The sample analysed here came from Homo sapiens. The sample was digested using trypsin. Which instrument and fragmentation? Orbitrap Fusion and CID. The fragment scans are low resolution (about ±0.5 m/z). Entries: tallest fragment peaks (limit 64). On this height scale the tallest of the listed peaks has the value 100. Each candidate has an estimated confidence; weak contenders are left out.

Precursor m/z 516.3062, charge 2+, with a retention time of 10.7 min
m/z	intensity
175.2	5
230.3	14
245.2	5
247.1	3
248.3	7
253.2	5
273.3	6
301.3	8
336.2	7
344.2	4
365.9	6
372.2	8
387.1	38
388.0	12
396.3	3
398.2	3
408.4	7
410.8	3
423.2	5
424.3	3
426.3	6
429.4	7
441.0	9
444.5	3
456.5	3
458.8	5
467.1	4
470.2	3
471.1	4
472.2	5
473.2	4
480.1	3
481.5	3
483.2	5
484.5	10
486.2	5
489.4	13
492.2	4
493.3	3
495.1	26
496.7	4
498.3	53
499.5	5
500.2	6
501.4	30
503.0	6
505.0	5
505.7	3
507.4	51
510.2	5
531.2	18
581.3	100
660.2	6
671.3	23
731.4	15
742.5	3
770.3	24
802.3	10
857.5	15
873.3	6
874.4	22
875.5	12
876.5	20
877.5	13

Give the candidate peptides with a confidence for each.
[TMT6plex]-AAEK[Acetyl]VSR (almost certain, 98%)

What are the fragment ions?
175.2 y1
245.2 y2-17
273.3 a1
301.3 b1
372.2 b2
483.2 b3-18
501.4 b3
507.4 parent-18^2
531.2 y4
660.2 y5
671.3 b4
731.4 y6
770.3 b5
857.5 b6

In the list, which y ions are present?
y1, y4, y5 and y6.

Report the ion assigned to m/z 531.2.
The peak at m/z 531.2 comes from y4, that is, the last 4 residues (KVSR), charge 1+.

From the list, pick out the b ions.
b1, b2, b3, b4, b5 and b6.

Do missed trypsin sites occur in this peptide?
Missed sites: 0.